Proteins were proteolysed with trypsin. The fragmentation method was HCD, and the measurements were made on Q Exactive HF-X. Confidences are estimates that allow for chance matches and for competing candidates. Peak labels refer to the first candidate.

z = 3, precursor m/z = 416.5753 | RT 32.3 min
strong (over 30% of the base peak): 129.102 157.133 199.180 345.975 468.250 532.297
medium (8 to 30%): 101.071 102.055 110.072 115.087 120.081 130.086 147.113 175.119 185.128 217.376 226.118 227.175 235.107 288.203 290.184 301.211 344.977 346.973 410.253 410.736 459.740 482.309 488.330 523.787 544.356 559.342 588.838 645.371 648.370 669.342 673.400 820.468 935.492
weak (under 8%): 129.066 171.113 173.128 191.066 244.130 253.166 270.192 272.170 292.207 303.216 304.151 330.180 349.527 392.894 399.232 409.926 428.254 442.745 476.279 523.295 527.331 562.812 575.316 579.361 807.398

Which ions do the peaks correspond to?
147.113: y_1 +K, 303.216: y_2 +R, 544.356: y_4 +QL, 673.400: y_5 +E, 820.468: y_6 +F, 410.736: y_6++, 935.492: y_7 +D, 468.250: y_7++, 532.297: y_8++ +K, 588.838: y_9++ +L, 392.894: y_9+++, 185.128: b_2 +AL, 428.254: b_4 +KD, 575.316: b_5 +F, 129.102: y_1-H2O, 130.086: y_1-NH3, 527.331: y_4-NH3, 459.740: y_7-NH3++, 523.295: y_8-H2O++, 523.787: y_8-NH3++, 157.133: a_2, 244.130: int. KD, 270.192: int. LR, 101.071: imm(Q), 102.055: imm(E), 120.081: imm(F)

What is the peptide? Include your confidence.
ALKDFEQLRK, probability 99%